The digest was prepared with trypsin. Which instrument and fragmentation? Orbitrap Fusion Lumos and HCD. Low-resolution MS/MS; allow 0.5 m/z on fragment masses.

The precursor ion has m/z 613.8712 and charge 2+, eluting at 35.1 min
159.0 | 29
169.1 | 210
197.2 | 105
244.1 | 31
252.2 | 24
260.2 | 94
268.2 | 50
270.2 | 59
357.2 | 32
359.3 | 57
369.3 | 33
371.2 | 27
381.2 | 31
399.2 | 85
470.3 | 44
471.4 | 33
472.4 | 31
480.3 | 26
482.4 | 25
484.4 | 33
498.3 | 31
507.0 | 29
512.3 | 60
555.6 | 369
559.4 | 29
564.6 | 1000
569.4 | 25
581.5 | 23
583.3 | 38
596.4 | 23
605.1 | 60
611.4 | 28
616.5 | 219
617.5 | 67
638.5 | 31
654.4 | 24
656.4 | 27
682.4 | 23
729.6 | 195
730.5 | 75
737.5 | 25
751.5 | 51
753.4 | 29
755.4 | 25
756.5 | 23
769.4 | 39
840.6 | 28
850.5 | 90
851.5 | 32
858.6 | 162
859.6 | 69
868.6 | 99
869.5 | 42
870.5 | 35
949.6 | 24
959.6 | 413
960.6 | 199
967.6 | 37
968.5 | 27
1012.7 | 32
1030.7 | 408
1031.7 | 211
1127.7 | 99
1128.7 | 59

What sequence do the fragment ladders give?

The precursor, m/z 613.8712 with charge state 2+, has neutral mass 1225.728 Da.

For the y series, read from the C-terminus and start from water plus a proton (19.018):
y2 260.2: +241.2 = possibly K/Q + L/I (order not shown)
y3 359.3: +99.1 = V
y4 472.4: +113.1 = L/I
y5 559.4: +87.0 = S
y6 616.5: +57.1 = G
y7 729.6: +113.1 = L/I
y8 858.6: +129.0 = E
y9 959.6: +101.0 = T
y10 1030.7: +71.1 = A
y11 1127.7: +97.0 = P
From the last y ion to the whole peptide (MH+): 99.0 = V

Series: b; read from: N-terminus; start: a proton (1.007):
b2 197.2: +196.2 = possibly P + V (order not shown)
b3 268.2: +71.0 = A
b4 369.3: +101.1 = T
b5 498.3: +129.0 = E
b6 611.4: +113.1 = L/I
b8 755.4: +144.0 = possibly G + S (order not shown)
b9 868.6: +113.2 = L/I
b10 967.6: +99.0 = V
From the end of the b ladder to the whole peptide (MH+, less water): 241.1 = possibly K/Q + L/I (order not shown)

Partial sequence: VPATELGSLV<241.2>. L = Leu or Ile.

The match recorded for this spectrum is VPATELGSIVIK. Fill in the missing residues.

241.2 Da is IK, whose residues add up to 241.179.
Total: 1225.728 Da calculated, 1225.728 Da from the precursor.

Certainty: very high, 99%
Ion assignments: 169.1: a2+ | 197.2: b2+ | 260.2: y2+ | 268.2: b3+ | 359.3: y3+ | 369.3: b4+ | 470.3: a5+ | 472.4: y4+ | 480.3: b5-H2O+ | 498.3: b5+ | 555.6: y11-H2O++ | 559.4: y5+ | 564.6: y11++ | 605.1: prec-H2O++ | 611.4: b6+ | 616.5: y6+ | 617.5: y6+ M+1 | 729.6: y7+ | 730.5: y7+ M+1 | 737.5: b8-H2O+ | 755.4: b8+ | 850.5: b9-H2O+ | 851.5: b9-H2O+ M+1 | 858.6: y8+ | 859.6: y8+ M+1 | 868.6: b9+ | 869.5: b9+ M+1 | 949.6: b10-H2O+ | 959.6: y9+ | 960.6: y9+ M+1 | 967.6: b10+ | 968.5: b10+ M+1 | 1012.7: y10-H2O+ | 1030.7: y10+ | 1031.7: y10+ M+1 | 1127.7: y11+ | 1128.7: y11+ M+1